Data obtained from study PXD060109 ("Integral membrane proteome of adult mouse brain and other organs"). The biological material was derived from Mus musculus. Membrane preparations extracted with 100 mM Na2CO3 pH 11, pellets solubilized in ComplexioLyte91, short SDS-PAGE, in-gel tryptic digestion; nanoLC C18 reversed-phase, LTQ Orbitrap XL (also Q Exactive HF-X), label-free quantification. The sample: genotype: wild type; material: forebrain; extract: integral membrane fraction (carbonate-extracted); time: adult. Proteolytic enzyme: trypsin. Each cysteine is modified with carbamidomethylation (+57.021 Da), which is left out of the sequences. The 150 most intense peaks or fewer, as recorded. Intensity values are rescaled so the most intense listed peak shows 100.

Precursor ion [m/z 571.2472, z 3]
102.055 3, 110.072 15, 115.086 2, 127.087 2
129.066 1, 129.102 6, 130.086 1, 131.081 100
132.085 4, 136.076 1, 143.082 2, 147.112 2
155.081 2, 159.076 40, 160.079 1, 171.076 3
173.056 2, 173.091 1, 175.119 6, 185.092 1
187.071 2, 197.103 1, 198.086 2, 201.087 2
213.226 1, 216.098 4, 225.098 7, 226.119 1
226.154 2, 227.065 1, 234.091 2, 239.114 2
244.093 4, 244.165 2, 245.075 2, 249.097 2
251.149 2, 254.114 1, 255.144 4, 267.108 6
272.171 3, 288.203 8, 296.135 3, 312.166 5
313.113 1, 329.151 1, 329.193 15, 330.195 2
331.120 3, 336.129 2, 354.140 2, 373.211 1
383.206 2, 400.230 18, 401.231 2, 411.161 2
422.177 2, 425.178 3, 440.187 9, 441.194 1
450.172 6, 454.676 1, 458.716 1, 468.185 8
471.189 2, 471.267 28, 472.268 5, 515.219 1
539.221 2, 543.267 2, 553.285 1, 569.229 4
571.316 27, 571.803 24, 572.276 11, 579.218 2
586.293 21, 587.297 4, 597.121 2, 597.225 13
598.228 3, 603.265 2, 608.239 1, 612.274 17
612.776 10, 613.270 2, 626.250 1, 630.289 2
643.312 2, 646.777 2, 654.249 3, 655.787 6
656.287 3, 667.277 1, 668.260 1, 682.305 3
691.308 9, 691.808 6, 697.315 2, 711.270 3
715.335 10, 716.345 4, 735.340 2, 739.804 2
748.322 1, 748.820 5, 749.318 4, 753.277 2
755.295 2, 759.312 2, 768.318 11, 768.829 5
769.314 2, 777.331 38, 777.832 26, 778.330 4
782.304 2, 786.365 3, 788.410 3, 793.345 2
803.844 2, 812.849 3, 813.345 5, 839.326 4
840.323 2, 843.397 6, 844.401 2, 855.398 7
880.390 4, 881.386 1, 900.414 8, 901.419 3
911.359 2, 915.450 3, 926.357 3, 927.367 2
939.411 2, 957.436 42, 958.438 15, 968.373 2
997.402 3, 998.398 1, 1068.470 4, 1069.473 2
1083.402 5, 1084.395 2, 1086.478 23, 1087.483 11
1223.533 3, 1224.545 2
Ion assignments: 175.12 (y1+); 272.17 (y2+); 329.19 (y3+); 400.23 (y4+); 471.27 (y5+); 586.29 (y6+); 715.34 (y7+); 786.37 (y8+); 843.40 (y9+); 900.41 (y10+); 957.44 (y11+); 1086.48 (y12+); 1223.53 (y13+); 612.27 (y13++); 655.79 (y14++); 691.31 (y15++); 748.82 (y16++); 777.33 (y17++); 812.85 (y18++); 159.08 (b2+); 216.10 (b3+); 626.25 (b7+); 755.30 (b8+); 926.36 (b11+); 997.40 (b12+); 255.14 (y2-NH3+); 312.17 (y3-NH3+); 383.21 (y4-NH3+); 1068.47 (y12-H2O+); 603.27 (y13-H2O++); 646.78 (y14-H2O++); 682.31 (y15-H2O++); 768.32 (y17-H2O++); 803.84 (y18-H2O++); 198.09 (b3-H2O+); 313.11 (b4-H2O+); 608.24 (b7-H2O+); 454.68 (b11-H2O++); 131.08 (a2+); 115.09 (int. AA-CO); 127.09 (int. GP-CO); 129.07 (int. AG); 143.08 (int. AA); 155.08 (int. GP); 173.06 (int. GD); 173.09 (int. AE-CO); 187.07 (int. DA); 197.10 (int. SH-CO); 201.09 (int. AE); 225.10 (int. SH); 226.12 (int. AGP); 227.07 (int. ED-H2O); 239.11 (int. HE-CO); 244.09 (int. AGD); 245.08 (int. ED); 249.10 (int. HE-H2O); 267.11 (int. HE); 296.14 (int. ASH); 336.13 (int. SHE-H2O); 354.14 (int. SHE); 411.16 (int. DASH); 425.18 (int. ASHE); 102.06 (immonium E); 110.07 (immonium H); 132.09 (a2+ iso1); 160.08 (b2+ iso1); 330.20 (y3+ iso1); 401.23 (y4+ iso1); 472.27 (y5+ iso1); 587.30 (y6+ iso1); 612.78 (y13++ iso1); 656.29 (y14++ iso1); 691.81 (y15++ iso1); 749.32 (y16++ iso1); 777.83 (y17++ iso1); 778.33 (y17++ iso2); 813.35 (y18++ iso1); 844.40 (y9+ iso1); 901.42 (y10+ iso1); 927.37 (b11+ iso1); 958.44 (y11+ iso1); 998.40 (b12+ iso1); 1069.47 (y12-H2O+ iso1); 1087.48 (y12+ iso1); 1224.55 (y13+ iso1)
Proposed sequence: SAGDASHEGGGAEDAAGPR, 99%
Molecular formula: C66H102N24O30
Precursor mass error: +0.2 ppm
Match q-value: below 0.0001
Protein match: Formin-2 (Fmn2, Q9JL04)
Position in protein: 11-29
Species: Mus musculus
Precursor neutral mass: 1710.720 Da
Stretches of unproven order: none